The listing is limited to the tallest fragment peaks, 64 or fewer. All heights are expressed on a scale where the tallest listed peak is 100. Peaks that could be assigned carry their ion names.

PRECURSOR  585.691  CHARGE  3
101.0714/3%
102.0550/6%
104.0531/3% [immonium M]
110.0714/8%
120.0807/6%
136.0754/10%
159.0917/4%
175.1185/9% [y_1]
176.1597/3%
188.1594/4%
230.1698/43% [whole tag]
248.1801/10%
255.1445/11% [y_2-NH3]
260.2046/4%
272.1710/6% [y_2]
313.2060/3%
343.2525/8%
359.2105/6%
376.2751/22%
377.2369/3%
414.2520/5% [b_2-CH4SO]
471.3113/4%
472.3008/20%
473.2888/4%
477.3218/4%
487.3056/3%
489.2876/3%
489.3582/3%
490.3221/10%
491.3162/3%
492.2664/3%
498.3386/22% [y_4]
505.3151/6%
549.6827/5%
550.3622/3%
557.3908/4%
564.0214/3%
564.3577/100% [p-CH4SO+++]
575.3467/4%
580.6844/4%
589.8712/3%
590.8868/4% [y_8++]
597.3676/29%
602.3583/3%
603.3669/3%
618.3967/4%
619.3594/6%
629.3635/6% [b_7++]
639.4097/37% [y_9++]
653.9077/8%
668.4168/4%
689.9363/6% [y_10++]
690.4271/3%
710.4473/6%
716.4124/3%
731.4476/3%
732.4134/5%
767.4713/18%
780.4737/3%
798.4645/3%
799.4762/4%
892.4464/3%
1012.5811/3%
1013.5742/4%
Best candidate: [+229.1629]-M[+15.9949]TPPIK[+229.1629]DLLPR - almost certain
PTMs: a TMT 6/10/11-plex tag on the N-terminus, oxidation on M1 and a TMT 6/10/11-plex tag on K6 | Formula: C74[13C]8H141N17[15N]2O20S | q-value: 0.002 | Taxon: Gallus gallus | Observed mass: 1754.051 Da | Order not shown by the fragments: P4-D7

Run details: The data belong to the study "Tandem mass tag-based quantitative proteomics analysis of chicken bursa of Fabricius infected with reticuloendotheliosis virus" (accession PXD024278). The sample originates from Gallus gallus. Proteins were cut into peptides with trypsin. Note that the data were acquired on Q Exactive Plus with HCD fragmentation.